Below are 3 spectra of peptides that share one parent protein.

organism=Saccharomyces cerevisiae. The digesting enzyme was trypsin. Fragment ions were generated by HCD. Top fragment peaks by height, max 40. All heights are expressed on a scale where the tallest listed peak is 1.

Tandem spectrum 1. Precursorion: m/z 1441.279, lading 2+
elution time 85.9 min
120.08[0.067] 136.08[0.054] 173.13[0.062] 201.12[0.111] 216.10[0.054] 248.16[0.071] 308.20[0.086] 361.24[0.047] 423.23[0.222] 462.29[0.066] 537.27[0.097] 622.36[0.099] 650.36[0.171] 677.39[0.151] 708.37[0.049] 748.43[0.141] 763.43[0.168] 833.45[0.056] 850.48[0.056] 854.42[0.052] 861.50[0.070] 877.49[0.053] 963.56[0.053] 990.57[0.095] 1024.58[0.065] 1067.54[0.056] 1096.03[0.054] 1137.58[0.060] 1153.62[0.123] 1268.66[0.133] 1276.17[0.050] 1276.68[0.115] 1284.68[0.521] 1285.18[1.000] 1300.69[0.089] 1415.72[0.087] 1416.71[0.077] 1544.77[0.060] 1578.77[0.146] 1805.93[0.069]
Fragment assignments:
y2 +TK 248.16
y3 +L 361.24
y4 +T 462.29
y6 +SQ 677.39
y7 +A 748.43
y8 +L 861.50
y9 +Y 1024.58
y10 +E 1153.62
y11 +F 1300.69
y12 +D 1415.72
y12^2 708.37
y13 +Y 1578.77
y15 +NL 1805.93
y22^2 1284.68
b2 +SL 201.12
b8 850.48
b9 +I 963.56
y22-NH3^2 1276.17
b8-NH3 833.45
a2 173.13
SQ internal 216.10
LPP internal 308.20
PPLD internal 423.23
PPLDN internal 537.27
PPLDNI internal 650.36
imm. F 120.08
imm. Y 136.08
y22-NH3^2+i 1276.68
y22^2+i 1285.18
Proposed peptides:
1. SLLPPLDNIINLYDFEYLASQTLTK	99%

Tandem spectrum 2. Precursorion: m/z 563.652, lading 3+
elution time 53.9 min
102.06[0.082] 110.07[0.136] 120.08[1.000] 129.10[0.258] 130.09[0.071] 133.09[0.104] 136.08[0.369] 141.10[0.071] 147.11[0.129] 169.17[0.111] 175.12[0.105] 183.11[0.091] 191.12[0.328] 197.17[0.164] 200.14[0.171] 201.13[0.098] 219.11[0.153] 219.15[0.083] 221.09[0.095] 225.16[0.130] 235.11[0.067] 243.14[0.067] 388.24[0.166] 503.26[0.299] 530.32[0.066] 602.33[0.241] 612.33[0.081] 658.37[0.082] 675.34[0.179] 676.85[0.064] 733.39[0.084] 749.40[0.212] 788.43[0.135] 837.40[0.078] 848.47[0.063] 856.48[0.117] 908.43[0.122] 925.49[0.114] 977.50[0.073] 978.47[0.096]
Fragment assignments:
y1 +R 175.12
y4 +GGV 388.24
y5 +D 503.26
y6 +V 602.33
y7 +F 749.40
y8 +V 848.47
y9 +E 977.50
a2 200.14
imm. E 102.06
imm. F 120.08
Proposed peptides:
1. NLKDKLEVFVDGGVR	99%

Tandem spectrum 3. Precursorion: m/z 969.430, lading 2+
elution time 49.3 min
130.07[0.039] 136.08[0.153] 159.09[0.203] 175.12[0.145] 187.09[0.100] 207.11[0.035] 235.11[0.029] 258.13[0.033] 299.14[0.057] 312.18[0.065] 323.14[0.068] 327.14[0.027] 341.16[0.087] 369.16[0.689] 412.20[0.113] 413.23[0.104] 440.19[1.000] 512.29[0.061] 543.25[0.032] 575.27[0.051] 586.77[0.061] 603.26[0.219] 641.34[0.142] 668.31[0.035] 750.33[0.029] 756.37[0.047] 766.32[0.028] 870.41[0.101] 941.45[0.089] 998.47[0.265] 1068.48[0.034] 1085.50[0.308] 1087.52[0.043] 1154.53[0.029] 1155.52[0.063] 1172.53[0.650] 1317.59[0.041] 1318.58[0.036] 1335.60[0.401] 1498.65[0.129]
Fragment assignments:
y1 +R 175.12
y2 +H 312.18
y3 +T 413.23
y4 +V 512.29
y5 +E 641.34
y6 +D 756.37
y7 +N 870.41
y8 +A 941.45
y9 +G 998.47
y10 +S 1085.50
y10^2 543.25
y11 +S 1172.53
y11^2 586.77
y12 +Y 1335.60
y12^2 668.31
y13 +Y 1498.65
b3 +[Gln->pyro-Glu]-QAW 369.16
b4 +A 440.19
b5 +Y 603.26
b6 +Y 766.32
y10-NH3 1068.48
y11-H2O 1154.53
y12-H2O 1317.59
y12-NH3 1318.58
a3 341.16
a4 412.20
AY-CO internal 207.11
AY internal 235.11
AW internal 258.13
YY-CO internal 299.14
YY internal 327.14
imm. Y 136.08
imm. W 159.09
Proposed peptides:
1. [Gln->pyro-Glu]-QAWAYYSSGANDEVTHR	99%

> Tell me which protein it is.
L-lactate dehydrogenase (cytochrome) (CYB2, P00175).

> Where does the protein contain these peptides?
SLLPPLDNIINLYDFEYLASQTLTK (194-218), QAWAYYSSGANDEVTHR (219-235), NLKDKLEVFVDGGVR (479-493).

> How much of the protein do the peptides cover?
57 of its 591 residues (10%).